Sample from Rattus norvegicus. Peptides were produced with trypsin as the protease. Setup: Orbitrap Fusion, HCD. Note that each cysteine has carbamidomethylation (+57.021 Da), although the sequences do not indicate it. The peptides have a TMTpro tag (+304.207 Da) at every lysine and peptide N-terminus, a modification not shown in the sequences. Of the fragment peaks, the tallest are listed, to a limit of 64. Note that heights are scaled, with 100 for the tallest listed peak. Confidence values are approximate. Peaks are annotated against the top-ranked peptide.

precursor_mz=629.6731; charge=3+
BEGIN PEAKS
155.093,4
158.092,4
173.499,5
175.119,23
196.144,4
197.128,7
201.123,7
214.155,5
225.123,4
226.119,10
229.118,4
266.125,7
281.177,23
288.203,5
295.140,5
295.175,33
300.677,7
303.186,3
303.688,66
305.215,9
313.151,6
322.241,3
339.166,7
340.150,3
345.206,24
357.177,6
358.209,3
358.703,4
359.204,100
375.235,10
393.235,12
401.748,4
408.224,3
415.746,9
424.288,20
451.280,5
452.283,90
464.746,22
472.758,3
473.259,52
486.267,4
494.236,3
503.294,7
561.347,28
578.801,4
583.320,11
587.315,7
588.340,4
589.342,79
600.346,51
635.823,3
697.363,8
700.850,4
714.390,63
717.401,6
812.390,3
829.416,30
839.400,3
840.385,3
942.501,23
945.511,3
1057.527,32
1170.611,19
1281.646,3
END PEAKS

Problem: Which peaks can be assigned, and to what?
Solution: y1 at 175.119 | y2 at 288.203 | y3 at 375.235 | y4 at 503.294 | y5 at 600.346 | y5 2+ at 300.677 | y6 at 714.390 | y7 at 829.416 | y8 at 942.501 | y9 at 1057.527 | y10 at 1170.611 | b1 at 452.283 | b2 at 589.342 | b2 2+ at 295.175 | b3 at 717.401 | b3 2+ at 359.204 | b4 2+ at 415.746 | b5 at 945.511 | b5 2+ at 473.259 | b7 2+ at 587.315 | y1-NH3 at 158.092 | y3-NH3 at 358.209 | y4-NH3 at 486.267 | y5-NH3 at 583.320 | y6-NH3 at 697.363 | y7-NH3 at 812.390 | y11-NH3 at 1281.646 | b5-NH3 2+ at 464.746 | b7-NH3 2+ at 578.801 | b8-NH3 2+ at 635.823 | a1 at 424.288 | a2 at 561.347 | int. SI at 201.123 | int. PQ at 226.119 | int. LD at 229.118 | int. HQ at 266.125 | int. PQS-H2O at 295.140 | int. PQS at 313.151 | int. QLD at 357.177 | int. HQLD at 494.236 | whole tag at 305.215

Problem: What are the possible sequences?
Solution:
  FHQLDIDNPQSIR	99%

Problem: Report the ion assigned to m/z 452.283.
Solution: Ion b1 is the peak at m/z 452.283: the first residue (F), charge 1+.

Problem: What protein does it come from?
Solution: Carbonyl reductase [NADPH] 3 (Cbr3, B2GV72), residues 59 to 71 (other genes whose proteins hold it: 3).

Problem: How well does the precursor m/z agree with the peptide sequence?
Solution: +0.2 ppm, based on a calculated m/z of 629.6730.

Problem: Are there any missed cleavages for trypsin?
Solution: No missed sites.